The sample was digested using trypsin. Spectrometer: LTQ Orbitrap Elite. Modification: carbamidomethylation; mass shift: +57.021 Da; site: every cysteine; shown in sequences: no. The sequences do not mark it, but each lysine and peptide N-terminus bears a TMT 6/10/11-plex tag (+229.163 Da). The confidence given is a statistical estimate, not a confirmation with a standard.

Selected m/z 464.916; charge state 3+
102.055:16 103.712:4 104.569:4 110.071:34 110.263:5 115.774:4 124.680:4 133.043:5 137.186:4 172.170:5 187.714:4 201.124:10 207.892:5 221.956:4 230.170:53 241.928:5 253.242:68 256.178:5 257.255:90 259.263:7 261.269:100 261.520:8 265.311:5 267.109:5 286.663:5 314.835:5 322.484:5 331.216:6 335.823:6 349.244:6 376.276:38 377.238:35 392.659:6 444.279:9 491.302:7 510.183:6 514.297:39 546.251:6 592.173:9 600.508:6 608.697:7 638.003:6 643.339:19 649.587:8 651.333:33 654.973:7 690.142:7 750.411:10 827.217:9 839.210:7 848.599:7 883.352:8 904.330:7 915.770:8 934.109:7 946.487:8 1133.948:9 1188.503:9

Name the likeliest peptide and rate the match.
FHEVCDK, almost certain, 99%

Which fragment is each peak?
- 102.055: imm E
- 110.071: imm H
- 133.043: imm C(cam)
- 230.170: intact tag
- 349.244: a1
- 376.276: y1
- 377.238: b1
- 491.302: y2
- 514.297: b2
- 643.339: b3
- 651.333: y3

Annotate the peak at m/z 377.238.
Peak m/z 377.238 -> b1: the first residue (F), charge 1+.